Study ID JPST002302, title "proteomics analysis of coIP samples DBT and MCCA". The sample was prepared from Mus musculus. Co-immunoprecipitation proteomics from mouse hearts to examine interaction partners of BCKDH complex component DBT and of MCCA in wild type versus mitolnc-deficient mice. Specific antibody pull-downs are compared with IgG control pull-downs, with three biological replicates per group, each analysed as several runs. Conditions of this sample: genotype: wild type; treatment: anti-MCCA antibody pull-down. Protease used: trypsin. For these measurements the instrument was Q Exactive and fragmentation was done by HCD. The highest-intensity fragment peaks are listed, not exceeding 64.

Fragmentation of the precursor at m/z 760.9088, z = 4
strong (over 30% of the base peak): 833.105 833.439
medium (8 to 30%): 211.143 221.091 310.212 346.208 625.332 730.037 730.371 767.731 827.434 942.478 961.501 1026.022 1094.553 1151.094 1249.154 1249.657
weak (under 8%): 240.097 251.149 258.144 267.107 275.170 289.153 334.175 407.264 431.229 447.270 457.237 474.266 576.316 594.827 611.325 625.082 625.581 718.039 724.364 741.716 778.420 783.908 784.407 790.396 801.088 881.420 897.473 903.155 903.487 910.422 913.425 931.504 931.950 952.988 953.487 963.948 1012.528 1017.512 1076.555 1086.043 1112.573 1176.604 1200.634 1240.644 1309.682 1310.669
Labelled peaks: 211.143 [internal IP]; 221.091 [b2]; 251.149 [internal IH]; 258.144 [y2-NH3]; 267.107 [internal HE]; 275.170 [y2]; 310.212 [internal IPV]; 334.175 [b3]; 346.208 [y3]; 407.264 [internal PIPV]; 431.229 [b4]; 447.270 [internal PVIH]; 457.237 [y4-NH3]; 474.266 [y4]; 576.316 [internal PVIHE]; 611.325 [y5]; 730.037 [y19+++]; 730.371 [y19+++ M+1]; 767.731 [y20+++]; 783.908 [y14++]; 833.105 [y22+++]; 833.439 [y22+++ M+1]; 897.473 [y16++]; 903.155 [y24+++]; 903.487 [y24+++ M+1]; 942.478 [y8]; 952.988 [y17-NH3++]; 953.487 [y17-NH3++ M+1]; 961.501 [y17++]; 1017.512 [y18-NH3++]; 1026.022 [y18++]; 1086.043 [y19-NH3++]; 1094.553 [y19++]; 1151.094 [y20++]; 1200.634 [y21++]; 1240.644 [y22-NH3++]; 1249.154 [y22++]; 1249.657 [y22++ M+1]
Peptide call: GYIPIPVIHEQNITRPAAQPSFHQAQK
How sure: secure
Runners-up: none close
Theoretical neutral mass: 3039.6043 Da | Precursor error: +0.6 ppm | Source protein: BAG family molecular chaperone regulator 3 (Bag3, Q9JLV1)